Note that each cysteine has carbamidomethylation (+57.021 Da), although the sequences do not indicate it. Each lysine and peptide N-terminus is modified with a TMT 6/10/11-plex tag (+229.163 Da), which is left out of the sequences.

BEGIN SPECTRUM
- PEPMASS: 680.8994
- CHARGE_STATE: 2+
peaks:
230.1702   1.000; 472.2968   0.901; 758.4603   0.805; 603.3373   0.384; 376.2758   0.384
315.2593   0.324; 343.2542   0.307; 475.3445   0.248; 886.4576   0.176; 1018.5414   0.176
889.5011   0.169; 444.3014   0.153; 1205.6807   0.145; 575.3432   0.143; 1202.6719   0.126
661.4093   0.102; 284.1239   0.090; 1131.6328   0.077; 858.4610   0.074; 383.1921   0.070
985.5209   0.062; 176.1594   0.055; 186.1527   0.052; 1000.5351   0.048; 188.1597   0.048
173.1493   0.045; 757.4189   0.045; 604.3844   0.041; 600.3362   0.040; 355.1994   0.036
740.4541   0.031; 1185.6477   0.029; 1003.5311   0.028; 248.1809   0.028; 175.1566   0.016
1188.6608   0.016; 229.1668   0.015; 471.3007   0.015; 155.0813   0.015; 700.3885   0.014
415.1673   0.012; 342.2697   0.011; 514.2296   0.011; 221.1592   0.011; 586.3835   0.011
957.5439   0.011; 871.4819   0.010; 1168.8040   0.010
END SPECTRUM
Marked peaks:
- 376.2758: y1 +K
- 475.3445: y2 +V
- 604.3844: y3 +E
- 661.4093: y4 +G
- 758.4603: y5 +P
- 889.5011: y6 +M
- 1018.5414: y7 +E
- 343.2542: b1 +I
- 472.2968: b2 +E
- 603.3373: b3 +M
- 700.3885: b4 +P
- 757.4189: b5 +G
- 886.4576: b6 +E
- 985.5209: b7 +V
- 740.4541: y5-H2O
- 1000.5351: y7-H2O
- 315.2593: a1
- 444.3014: a2
- 575.3432: a3
- 858.4610: a6
- 155.0813: int(PG)
- 284.1239: int(PGE)
- 383.1921: int(PGEV)
- 415.1673: int(EMPG)
- 230.1702: cleaved tag
Suggested sequence: IEMPGEVK
Confidence: near certain, 99%
Lower-ranked matches: -
Mods: only the fixed ones; Chemical formula: C55[13C]8H107N11[15N]2O17S; Theoretical neutral mass: 1359.7838 Da; Matched intensity: 87%; Bonds covered: 7 of 7; Organism: Homo sapiens; Stretches of unproven order: none

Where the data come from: The origin of the sample is Homo sapiens. Sample details: material: lysate mix of HEK293, K-562, HepG2 cells and placenta; method: kinobeads pull-down, TMT labelled. Proteins were cut into peptides with trypsin.